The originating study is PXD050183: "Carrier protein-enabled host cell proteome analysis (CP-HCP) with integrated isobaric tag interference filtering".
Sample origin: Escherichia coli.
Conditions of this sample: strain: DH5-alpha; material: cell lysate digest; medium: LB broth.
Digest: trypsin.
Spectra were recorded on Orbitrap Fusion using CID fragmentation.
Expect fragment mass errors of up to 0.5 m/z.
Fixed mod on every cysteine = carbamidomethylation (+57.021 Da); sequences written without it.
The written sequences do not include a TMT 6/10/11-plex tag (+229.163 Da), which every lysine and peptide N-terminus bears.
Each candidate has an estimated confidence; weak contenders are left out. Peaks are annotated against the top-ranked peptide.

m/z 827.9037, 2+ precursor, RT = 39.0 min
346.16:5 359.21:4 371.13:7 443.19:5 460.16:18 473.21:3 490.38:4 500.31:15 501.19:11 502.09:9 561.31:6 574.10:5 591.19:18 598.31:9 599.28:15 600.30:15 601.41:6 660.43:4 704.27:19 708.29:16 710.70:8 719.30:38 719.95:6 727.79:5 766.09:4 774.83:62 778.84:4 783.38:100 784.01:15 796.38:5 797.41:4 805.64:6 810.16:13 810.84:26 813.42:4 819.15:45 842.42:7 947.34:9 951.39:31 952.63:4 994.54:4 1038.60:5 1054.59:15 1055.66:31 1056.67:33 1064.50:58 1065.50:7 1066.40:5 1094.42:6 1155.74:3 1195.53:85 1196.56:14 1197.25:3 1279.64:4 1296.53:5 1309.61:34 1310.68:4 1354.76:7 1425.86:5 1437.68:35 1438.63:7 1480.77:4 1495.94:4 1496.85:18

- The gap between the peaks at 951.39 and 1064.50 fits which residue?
  Taking the difference yields 113.11, in agreement with leucine or isoleucine (L/I), residue mass 113.08.

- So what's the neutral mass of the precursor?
  Result 1653.793 Da; calc: (m/z − 1.00728) × 2.

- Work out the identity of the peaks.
  346.16 is y3; 359.21 is b1; 460.16 is y4 or b2; 561.31 is b3; 574.10 is y5-17; 591.19 is y5; 704.27 is y6; 708.29 is b4; 819.15 is precursor-18^2; 947.34 is y8; 951.39 is b6; 1064.50 is b7; 1065.50 is b7 13C; 1094.42 is y9; 1195.53 is y10; 1196.56 is y10 13C; 1296.53 is y11; 1309.61 is b9; 1310.68 is b9 13C; 1437.68 is b10; 1438.63 is b10 13C

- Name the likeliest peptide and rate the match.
  ETTFNELMNQQA
Confidence: 99%

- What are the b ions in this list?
  b1, b3, b4, b6, b7, b9 and b10.

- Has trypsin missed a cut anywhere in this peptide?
  None were missed.

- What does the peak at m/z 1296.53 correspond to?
  The m/z 1296.53 peak is y11, meaning the last 11 residues (TTFNELMNQQA), charge 1+.